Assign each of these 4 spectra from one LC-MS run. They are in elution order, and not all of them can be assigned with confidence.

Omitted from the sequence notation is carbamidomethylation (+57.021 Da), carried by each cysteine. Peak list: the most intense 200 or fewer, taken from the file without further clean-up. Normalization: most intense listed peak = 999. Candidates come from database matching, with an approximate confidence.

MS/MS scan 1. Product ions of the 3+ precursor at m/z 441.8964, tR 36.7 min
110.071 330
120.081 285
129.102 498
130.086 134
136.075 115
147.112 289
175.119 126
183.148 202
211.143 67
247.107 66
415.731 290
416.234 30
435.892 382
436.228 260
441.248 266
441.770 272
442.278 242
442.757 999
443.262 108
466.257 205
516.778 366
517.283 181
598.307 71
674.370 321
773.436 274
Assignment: QYTTGANSVARR, probability 99%
Molecular formula: C54H90N20O19
Precursor error: -1.3 ppm
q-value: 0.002
Fragment assignments:
immonium Y	136.08
y1	175.12
y8^2	415.73
y8^2 isotope	416.23
prec-H2O^3	435.89
prec-H2O^3 isotope	436.23
y9^2	466.26
y10^2	516.78
y10^2 isotope	517.28
y11^2	598.31
y7	773.44

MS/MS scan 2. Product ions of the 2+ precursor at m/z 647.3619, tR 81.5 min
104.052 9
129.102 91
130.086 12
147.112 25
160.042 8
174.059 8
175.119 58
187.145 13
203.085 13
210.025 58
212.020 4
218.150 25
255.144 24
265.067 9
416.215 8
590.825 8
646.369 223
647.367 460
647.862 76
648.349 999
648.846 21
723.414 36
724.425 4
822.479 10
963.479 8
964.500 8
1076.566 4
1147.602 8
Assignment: no peptide assigned

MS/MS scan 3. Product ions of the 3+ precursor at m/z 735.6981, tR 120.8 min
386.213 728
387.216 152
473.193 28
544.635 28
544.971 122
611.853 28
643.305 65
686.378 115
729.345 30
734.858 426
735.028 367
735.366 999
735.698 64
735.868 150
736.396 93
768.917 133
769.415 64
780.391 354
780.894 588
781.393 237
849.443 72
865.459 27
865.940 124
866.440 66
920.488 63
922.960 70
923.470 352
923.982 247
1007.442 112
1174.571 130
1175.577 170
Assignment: no confident match

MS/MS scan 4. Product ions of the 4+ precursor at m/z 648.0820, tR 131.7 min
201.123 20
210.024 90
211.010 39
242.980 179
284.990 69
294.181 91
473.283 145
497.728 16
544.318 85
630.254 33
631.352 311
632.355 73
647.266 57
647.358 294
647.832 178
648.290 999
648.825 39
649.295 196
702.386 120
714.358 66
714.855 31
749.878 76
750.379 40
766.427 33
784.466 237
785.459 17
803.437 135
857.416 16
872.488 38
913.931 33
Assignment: unknown

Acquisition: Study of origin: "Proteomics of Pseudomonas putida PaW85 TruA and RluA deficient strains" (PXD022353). Organism(s): Pseudomonas putida KT2440. The sample: strain: PaW85 (KT2440 isogenic); material: whole cells; genotype: truA deletion; medium: M9 glucose + casamino acids; time: mid-log phase. The proteins were cleaved with trypsin. Tandem mass spectra were obtained on LTQ Orbitrap XL.